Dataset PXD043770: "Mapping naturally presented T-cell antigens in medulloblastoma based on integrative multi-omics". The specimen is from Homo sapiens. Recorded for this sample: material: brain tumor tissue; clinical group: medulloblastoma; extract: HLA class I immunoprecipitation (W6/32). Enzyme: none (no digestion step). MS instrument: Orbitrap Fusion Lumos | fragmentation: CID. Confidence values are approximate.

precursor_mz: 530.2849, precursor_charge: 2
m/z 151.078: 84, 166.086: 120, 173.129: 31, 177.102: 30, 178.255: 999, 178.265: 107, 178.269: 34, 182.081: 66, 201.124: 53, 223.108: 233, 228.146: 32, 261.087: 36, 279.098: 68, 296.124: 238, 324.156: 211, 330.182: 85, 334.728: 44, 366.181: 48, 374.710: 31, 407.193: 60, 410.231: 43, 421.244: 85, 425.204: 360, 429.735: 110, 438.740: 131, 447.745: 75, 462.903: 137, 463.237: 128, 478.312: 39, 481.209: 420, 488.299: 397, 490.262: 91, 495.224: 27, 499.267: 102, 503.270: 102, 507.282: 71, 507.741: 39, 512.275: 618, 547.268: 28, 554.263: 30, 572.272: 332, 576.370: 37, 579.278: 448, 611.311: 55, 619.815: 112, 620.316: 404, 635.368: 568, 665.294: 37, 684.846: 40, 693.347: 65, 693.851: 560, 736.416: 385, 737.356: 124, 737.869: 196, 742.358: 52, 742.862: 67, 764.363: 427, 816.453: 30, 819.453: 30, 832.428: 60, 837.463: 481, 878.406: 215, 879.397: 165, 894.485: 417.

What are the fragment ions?
mz,ion
166.09,y1
223.11,y2
324.16,y3
425.20,y4
572.27,y5
832.43,y7
228.15,b2
488.30,b4
635.37,b5
736.42,b6
837.46,b7
894.49,b8
447.75,b8^2
407.19,y4-H2O
554.26,y5-H2O
819.45,b7-H2O
410.23,b7-H2O^2
438.74,b8-H2O^2

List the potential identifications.
ARFLFTTGF
Est. probability: 99%
Likely interfering peptide: FAFDPSVNY, charge 2, m/z 530.24; its peaks: y1 182.08, y2 296.12, b3 366.18, b4 481.21, y5 579.28, b6 665.29, b7 764.36, b8 878.41